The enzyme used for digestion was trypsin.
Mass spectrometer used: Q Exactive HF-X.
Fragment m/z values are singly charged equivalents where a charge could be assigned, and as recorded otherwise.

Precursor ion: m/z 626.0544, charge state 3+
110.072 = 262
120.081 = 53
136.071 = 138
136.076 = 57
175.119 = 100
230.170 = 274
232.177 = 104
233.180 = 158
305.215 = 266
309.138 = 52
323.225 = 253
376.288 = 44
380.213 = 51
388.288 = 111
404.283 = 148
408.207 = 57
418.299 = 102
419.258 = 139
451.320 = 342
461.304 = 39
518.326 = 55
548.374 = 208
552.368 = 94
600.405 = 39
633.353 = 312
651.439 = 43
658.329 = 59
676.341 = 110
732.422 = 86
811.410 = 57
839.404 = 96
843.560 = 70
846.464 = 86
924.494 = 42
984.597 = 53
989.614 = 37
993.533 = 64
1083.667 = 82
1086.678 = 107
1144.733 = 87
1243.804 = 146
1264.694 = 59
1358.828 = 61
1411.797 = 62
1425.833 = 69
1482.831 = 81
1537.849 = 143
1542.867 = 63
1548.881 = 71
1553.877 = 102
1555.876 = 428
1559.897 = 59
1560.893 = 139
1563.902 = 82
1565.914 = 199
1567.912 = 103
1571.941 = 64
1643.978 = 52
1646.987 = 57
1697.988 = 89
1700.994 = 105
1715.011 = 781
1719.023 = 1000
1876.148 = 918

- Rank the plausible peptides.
  [+304.2071]-NVDVNFK[+304.2071]K[+304.2071] 0.99

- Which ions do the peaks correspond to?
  [(451.320, "y1+"), (1144.733, "y4+"), (1243.804, "y5+"), (1358.828, "y6+"), (419.258, "b1+"), (518.326, "b2+"), (633.353, "b3+"), (732.422, "b4+"), (846.464, "b5+"), (993.533, "b6+"), (1425.833, "b7+"), (1876.148, "p+"), (120.081, "immonium F"), (305.215, "intact tag")]

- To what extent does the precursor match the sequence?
  Error in ppm: +0.7 (calculated m/z 626.0539).

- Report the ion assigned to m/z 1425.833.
  mz=1425.833; ion=b7+; description=the first 7 residues (NVDVNFK), charge 1+

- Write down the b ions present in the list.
  b1, b2, b3, b4, b5, b6 and b7.